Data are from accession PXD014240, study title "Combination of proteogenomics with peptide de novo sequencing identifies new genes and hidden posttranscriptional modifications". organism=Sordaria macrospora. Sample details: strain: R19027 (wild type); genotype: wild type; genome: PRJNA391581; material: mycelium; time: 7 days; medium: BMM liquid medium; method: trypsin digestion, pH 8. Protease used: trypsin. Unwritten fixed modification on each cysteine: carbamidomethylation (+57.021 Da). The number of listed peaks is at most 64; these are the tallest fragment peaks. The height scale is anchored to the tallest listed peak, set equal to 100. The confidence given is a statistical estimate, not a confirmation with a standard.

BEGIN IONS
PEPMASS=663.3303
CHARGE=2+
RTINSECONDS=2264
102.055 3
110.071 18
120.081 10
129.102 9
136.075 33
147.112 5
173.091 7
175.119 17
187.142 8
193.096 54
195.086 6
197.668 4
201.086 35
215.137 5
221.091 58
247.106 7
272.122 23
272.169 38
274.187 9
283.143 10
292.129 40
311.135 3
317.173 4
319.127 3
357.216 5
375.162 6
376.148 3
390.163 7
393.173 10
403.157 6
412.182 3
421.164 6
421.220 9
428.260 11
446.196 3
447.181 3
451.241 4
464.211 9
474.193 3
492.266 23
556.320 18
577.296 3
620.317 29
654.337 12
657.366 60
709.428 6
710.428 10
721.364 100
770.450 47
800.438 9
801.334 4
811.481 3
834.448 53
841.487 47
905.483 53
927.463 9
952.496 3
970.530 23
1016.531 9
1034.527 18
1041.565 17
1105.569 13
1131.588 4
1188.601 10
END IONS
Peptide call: GYAEALTQAM[Oxidation]VR (near certain)
Calculated mass: 1324.6445 Da
Mass error: +1.1 ppm
Explained intensity: 74%
Backbone bonds with an ion: 9 of 11
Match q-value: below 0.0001
Protein: Dynein heavy chain, cytoplasmic (SMACR_00761, A0A8S9A2I0)
Residues whose order the peaks leave open: G1-Y2, Q8-A9
Annotation: 102.06 -> imm E, 136.08 -> imm Y, 173.09 -> AE-CO internal, 175.12 -> y(1), 187.14 -> LT-CO internal, 193.10 -> a(2), 201.09 -> AE internal, 215.14 -> LT internal, 221.09 -> b(2), 272.12 -> AEA internal, 274.19 -> y(2), 292.13 -> b(3), 403.16 -> b(4)-H2O, 421.22 -> y(3), 428.26 -> y(4)-CH4SO, 474.19 -> b(5)-H2O, 556.32 -> y(5)-CH4SO, 620.32 -> y(5), 657.37 -> y(6)-CH4SO, 721.36 -> y(6), 770.45 -> y(7)-CH4SO, 834.45 -> y(7), 841.49 -> y(8)-CH4SO, 905.48 -> y(8), 970.53 -> y(9)-CH4SO, 1034.53 -> y(9), 1041.57 -> y(10)-CH4SO, 1105.57 -> y(10)